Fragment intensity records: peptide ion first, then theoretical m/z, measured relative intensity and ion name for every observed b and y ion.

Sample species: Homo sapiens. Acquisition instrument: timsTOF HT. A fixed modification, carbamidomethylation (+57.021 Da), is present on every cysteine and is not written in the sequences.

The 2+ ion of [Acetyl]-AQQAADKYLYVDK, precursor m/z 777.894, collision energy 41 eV
262.140	95	y2+
370.172	100	b3+
441.209	57	b4+
512.246	45	b5+
524.271	98	y4+
928.514	52	y7+
1031.516	29	b9+
1043.541	36	y8+
1114.578	52	y9+
1185.615	48	y10+
1313.674	38	y11+

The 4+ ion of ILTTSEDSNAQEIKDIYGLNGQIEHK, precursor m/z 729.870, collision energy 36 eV
328.223	42	b3+
413.214	48	y3+
526.298	89	y4+
711.378	26	y6+
760.372	34	b7+
814.444	76	y14++
825.421	61	y7+
938.505	53	y8+
995.527	21	y9+
1035.534	100	y18++
1158.590	26	y10+

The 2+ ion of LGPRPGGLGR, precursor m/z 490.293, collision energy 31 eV
424.267	36	b4+
556.320	80	y6+
635.362	100	b7+
748.446	71	b8+
866.495	31	y9+

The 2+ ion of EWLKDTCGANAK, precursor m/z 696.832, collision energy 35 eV
721.330	100	y7+
773.383	32	b6+
836.357	51	y8+
964.452	82	y9+
1077.536	48	y10+

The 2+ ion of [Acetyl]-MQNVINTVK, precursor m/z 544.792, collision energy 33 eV
347.229	25	y3+
461.272	38	y4+
515.228	44	b4+
574.356	51	y5+
673.424	100	y6+
787.467	19	y7+

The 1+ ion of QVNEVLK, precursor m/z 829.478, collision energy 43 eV
342.177	82	b3+
471.220	55	b4+
488.308	100	y4+
570.288	79	b5+
683.372	24	b6+

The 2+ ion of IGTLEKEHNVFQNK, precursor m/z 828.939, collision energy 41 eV
272.160	77	b3+
389.214	83	y3+
536.283	82	y4+
635.351	100	y5+
642.382	97	b6+
771.425	23	b7+
908.484	38	b8+
1121.595	33	b10+
1268.663	34	b11+

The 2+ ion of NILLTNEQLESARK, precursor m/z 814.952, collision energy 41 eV
228.134	100	b2+
341.218	91	b3+
454.302	42	b4+
461.283	22	y4+
590.326	26	y5+
703.410	25	y6+
831.468	92	y7+
960.511	66	y8+
1074.554	34	y9+
1175.601	80	y10+
1288.686	36	y11+

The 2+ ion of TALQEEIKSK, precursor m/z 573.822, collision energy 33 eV
414.235	100	b4+
475.324	26	y4+
543.277	30	b5+
604.366	55	y5+
861.468	35	y7+
974.552	82	y8+

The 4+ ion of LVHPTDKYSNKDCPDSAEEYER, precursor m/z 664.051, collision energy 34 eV
350.219	42	b3+
467.225	57	y3+
596.267	36	y4+
725.310	23	y5+
779.870	43	b13++
796.347	19	y6+
806.831	100	y13++
828.396	51	b14++
850.347	24	y14++
883.379	16	y7+
885.909	45	b15++
931.879	35	y15++
998.406	20	y8+
1029.465	39	b18++
1041.536	15	b9+
1095.459	14	y9+

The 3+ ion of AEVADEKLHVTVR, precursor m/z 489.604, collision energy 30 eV
300.155	80	b3+
375.235	58	y3+
426.774	83	y7++
474.303	70	y4+
491.296	59	y8++
548.809	94	y9++
584.328	100	y10++
597.312	43	b11++
611.362	34	y5+
633.862	93	y11++
724.446	79	y6+
852.541	44	y7+
981.584	28	y8+

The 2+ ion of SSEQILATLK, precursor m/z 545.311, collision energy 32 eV
304.114	88	b3+
361.245	100	y3+
432.282	61	y4+
545.366	18	y5+
658.450	74	y6+
786.508	44	y7+
915.551	60	y8+
1002.583	22	y9+

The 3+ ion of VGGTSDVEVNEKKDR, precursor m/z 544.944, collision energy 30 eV
418.241	12	y3+
444.749	30	y7++
517.225	18	b6+
546.336	33	y4+
558.804	34	y9++
616.294	38	b7+
616.318	49	y10++
659.833	24	y11++
675.378	29	y5+
710.357	32	y12++
729.857	36	b14++
738.868	23	y13++
745.336	18	b8+
767.379	81	y14++
789.421	100	y6+
888.490	37	y7+
1017.532	27	y8+
1116.601	22	y9+
1231.628	25	y10+